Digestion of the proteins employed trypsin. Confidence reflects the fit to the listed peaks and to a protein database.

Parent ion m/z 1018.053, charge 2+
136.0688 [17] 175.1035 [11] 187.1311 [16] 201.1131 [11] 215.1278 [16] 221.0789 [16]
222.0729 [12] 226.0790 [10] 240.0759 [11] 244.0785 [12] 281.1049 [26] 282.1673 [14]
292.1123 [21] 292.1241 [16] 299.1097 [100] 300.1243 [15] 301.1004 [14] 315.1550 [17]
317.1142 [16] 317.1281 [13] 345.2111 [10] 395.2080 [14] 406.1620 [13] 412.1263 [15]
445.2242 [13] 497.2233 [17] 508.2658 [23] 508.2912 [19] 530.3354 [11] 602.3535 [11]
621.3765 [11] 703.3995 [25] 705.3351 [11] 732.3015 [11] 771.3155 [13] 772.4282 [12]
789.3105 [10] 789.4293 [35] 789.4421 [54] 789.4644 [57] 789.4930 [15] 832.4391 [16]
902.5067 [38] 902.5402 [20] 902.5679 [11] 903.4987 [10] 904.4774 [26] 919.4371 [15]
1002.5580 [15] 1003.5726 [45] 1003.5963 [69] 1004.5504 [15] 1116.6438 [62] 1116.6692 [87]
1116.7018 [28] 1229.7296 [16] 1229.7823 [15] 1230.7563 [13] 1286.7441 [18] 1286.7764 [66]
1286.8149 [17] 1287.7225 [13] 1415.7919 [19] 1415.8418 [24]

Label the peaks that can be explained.
345.21 (y3 +LGR), 508.29 (y4 +Y), 621.38 (y5 +L), 789.46 (y7 +PA), 902.54 (y8 +L), 1003.60 (y9 +T), 1116.67 (y10 +I), 1229.78 (y11 +I), 1286.78 (y12 +G), 1415.84 (y13 +E), 919.44 (b8), 772.43 (y7-17), 902.51 (y16-17(2+)), 732.30 (b6-17), 789.31 (b7-17)

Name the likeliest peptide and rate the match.
TLYQNEGIITLPALYLGR
Probability correct: 99%

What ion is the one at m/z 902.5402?
At m/z 902.5402 the ion is y8, which denotes the last 8 residues (LPALYLGR), charge 1+.